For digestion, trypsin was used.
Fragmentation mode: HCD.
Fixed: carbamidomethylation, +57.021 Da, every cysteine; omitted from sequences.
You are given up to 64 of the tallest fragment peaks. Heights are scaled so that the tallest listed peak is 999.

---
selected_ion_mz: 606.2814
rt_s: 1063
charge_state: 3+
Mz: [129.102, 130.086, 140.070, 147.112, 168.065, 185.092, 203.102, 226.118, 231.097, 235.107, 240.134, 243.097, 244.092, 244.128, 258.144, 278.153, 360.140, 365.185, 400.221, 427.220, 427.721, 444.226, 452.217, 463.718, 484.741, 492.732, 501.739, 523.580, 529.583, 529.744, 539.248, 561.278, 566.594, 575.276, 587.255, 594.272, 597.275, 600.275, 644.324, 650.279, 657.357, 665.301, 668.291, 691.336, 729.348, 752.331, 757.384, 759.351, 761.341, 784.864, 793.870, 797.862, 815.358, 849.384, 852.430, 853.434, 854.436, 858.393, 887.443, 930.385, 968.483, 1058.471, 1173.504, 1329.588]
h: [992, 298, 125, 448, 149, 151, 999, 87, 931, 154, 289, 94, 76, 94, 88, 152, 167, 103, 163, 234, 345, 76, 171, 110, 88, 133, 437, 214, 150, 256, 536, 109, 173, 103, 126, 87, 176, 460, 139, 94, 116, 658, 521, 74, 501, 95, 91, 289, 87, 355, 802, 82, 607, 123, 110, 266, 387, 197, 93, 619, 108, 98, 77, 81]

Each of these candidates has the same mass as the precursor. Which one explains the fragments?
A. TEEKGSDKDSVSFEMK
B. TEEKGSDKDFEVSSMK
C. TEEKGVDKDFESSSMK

C, that is, TEEKGVDKDFESSSMK. Matched b and y ions per candidate: 10 for A, 11 for B and 25 for C.

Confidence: 0.99
Matched peaks:
- y1-H2O, 129.102
- y1-NH3, 130.086
- y1, 147.112
- a2, 203.102
- b2, 231.097
- EK-H2O internal, 240.134
- DK internal, 244.128
- EK internal, 258.144
- y2, 278.153
- b3, 360.140
- y3, 365.185
- KGVD internal, 400.221
- b8²⁺, 444.226
- y4, 452.217
- b9-H2O²⁺, 492.732
- b9²⁺, 501.739
- y14³⁺, 529.583
- y9²⁺, 529.744
- y5, 539.248
- b10²⁺, 575.276
- y10²⁺, 587.255
- p-H2O³⁺, 600.275
- b6, 644.324
- y6-H2O, 650.279
- y12²⁺, 665.301
- y6, 668.291
- y13²⁺, 729.348
- b7, 759.351
- b14-H2O²⁺, 761.341
- y14-H2O²⁺, 784.864
- y14²⁺, 793.870
- y7, 815.358
- y15-H2O²⁺, 849.384
- y15²⁺, 858.393
- b8, 887.443
- y8, 930.385
- y9, 1058.471
- y10, 1173.504
- y12, 1329.588